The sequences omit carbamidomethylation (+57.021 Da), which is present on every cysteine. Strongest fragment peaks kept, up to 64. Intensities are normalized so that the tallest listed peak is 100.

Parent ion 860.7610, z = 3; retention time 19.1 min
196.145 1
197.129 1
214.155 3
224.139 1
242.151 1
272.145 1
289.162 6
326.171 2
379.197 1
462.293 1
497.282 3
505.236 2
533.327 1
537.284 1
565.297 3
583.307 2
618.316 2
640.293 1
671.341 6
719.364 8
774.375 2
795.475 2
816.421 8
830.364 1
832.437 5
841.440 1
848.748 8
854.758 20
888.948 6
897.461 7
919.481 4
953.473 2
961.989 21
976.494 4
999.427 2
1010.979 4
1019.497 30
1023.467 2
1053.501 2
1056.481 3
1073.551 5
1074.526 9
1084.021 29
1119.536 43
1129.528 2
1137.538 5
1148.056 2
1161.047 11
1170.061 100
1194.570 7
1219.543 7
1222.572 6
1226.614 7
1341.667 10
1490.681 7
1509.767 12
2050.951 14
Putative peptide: QLTAEDEQRPAPGGGPGSLTLTDNR [high, 99%]
Elemental formula: C106H174N34O41
Mass error: +1.4 ppm
From protein: Citrate synthase (PPAR00522_LOCUS16963, A0A7S0VEM7)
Position in protein: 15-39
Precursor neutral mass: 2579.261 Da
Order not fixed by the main ion series: Q8-R9, P10-A11, P12-G15, T22-D23, N24-R25
Ions assigned: a2 at 214.16 | b2-H2O at 224.14 | b2 at 242.15 | y2 at 289.16 | b3-NH3 at 326.17 | y4 at 505.24 | y10++ at 537.28 | y5 at 618.32 | b6-H2O at 640.29 | y14++ at 671.34 | y6 at 719.36 | y7 at 832.44 | p-H2O+++ at 854.76 | y18-NH3++ at 888.95 | y18++ at 897.46 | y8 at 919.48 | y19-NH3++ at 953.47 | y19++ at 961.99 | y9 at 976.49 | y20-NH3++ at 1010.98 | y20++ at 1019.50 | b9-H2O at 1053.50 | y10 at 1073.55 | y21++ at 1084.02 | y22++ at 1119.54 | b23-H2O++ at 1137.54 | y23-H2O++ at 1161.05 | y23++ at 1170.06 | b24-H2O++ at 1194.57 | b11-NH3 at 1222.57 | y24++ at 1226.61 | y14 at 1341.67 | b15-NH3 at 1490.68 | y16 at 1509.77

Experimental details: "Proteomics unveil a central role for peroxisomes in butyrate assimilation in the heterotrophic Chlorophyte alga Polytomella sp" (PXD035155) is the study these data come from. The material is from Polytomella sp. SAG 198.80. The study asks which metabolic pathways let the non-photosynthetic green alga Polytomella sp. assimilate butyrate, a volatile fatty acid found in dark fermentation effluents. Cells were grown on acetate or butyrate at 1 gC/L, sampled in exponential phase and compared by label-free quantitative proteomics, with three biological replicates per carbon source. The digestion used trypsin. Source instrument: Q Exactive HF.